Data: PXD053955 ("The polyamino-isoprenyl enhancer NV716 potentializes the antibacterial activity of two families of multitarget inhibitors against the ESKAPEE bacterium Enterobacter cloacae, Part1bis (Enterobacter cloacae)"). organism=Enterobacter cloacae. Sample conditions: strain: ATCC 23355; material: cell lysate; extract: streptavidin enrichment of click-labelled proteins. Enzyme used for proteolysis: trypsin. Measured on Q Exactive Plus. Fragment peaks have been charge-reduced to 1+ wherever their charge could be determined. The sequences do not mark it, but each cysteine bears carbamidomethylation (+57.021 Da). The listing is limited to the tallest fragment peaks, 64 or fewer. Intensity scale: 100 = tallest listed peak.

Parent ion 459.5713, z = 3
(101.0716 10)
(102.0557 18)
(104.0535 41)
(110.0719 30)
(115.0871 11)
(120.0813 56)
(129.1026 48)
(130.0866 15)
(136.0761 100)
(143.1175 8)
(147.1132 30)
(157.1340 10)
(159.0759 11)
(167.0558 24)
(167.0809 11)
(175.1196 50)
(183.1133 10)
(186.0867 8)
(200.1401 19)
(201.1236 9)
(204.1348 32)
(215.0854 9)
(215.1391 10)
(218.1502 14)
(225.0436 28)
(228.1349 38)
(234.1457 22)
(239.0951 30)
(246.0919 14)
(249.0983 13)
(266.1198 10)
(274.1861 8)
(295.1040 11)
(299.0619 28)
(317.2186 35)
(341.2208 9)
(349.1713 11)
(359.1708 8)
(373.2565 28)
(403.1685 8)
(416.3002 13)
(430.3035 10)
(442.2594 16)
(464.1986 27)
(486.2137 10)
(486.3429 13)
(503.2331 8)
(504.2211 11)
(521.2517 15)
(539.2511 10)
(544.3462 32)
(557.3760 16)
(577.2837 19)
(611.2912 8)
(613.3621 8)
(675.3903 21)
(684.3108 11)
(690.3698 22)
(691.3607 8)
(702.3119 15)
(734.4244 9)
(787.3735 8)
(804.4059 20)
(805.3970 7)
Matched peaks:
* 101.07 = a(1)
* 104.05 = imm M
* 110.07 = imm H
* 129.10 = y(1)-H2O
* 130.09 = y(1)-NH3
* 136.08 = imm Y
* 147.11 = y(1)
* 204.13 = y(2)
* 249.10 = b(2)-NH3
* 317.22 = y(3)
* 341.22 = internal NIL
* 430.30 = y(4)
* 521.25 = b(5)-H2O
* 544.35 = y(5)
* 675.39 = y(6)
* 684.31 = b(6)-H2O
Candidate sequences:
- QHATTYMNILGK (almost certain, 99%)
PTMs: none
Elemental formula: C60H97N17O18S
Intensity explained: 37%
Backbone bonds with an ion: 6 of 11
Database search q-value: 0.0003